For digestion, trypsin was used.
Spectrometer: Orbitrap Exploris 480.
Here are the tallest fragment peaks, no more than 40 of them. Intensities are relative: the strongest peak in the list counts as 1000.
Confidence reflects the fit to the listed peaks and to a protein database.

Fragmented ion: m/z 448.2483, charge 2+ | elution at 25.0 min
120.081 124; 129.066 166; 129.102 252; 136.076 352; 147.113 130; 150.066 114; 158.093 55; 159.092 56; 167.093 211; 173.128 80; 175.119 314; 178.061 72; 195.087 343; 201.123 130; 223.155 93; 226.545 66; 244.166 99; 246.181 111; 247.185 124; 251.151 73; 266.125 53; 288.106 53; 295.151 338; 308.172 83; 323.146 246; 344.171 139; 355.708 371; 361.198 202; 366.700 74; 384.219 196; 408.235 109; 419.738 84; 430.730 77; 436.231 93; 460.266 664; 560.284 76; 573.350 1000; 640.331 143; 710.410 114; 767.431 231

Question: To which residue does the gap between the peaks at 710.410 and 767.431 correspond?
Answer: Delta = 57.021; match: glycine (G) (residue mass 57.021).

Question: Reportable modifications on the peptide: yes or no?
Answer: Nope.

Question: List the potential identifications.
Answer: GAGHIVWR
Confidence: firm, 99%
Other contenders: none in contention

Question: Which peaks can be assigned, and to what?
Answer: y4 573.350, y3 460.266, y5 2+ 355.708, internal GH 195.087, a4 295.151, y1 175.119, b4 323.146, y6 767.431, internal GH-CO 167.093, y2 361.198, y6 2+ 384.219, b2 129.066, y2-NH3 344.171, y5 710.410, a5 408.235, b5 436.231, internal HI-CO 223.155, y7 2+ 419.738, internal GHI 308.172, internal HI 251.151, imm. W 159.092, a3 158.093, internal AGH 266.125